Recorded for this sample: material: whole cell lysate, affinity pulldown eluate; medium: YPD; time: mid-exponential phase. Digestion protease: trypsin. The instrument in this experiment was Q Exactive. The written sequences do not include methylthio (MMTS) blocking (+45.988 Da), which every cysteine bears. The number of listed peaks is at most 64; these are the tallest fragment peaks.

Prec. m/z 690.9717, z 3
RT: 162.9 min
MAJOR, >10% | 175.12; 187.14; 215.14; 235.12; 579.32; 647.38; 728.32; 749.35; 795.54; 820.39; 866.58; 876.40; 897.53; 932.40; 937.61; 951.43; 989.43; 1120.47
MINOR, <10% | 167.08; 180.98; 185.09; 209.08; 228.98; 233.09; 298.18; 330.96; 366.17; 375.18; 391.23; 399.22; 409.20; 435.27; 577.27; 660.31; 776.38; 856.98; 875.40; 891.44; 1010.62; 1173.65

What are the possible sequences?
HPDNITAAMMGGFCGSFLR
Match confidence: almost certain, 99%

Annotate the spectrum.
989.43 [y9], 820.39 [b8], 951.43 [b9], 728.32 [y6], 187.14 [int. IT-CO], 1120.47 [y10], 579.32 [y5], 932.40 [y8], 175.12 [y1], 749.35 [b7], 215.14 [int. IT], 235.12 [b2], 366.17 [b7-H2O++], 660.31 [b6-H2O], 875.40 [y7], 435.27 [y3], 577.27 [b5], 375.18 [b7++]

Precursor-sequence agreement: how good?
Error -0.5 ppm vs. calculated m/z 690.9721.

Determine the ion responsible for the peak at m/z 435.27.
The ion at m/z 435.27 is y3, corresponding to the last 3 residues (FLR), charge 1+.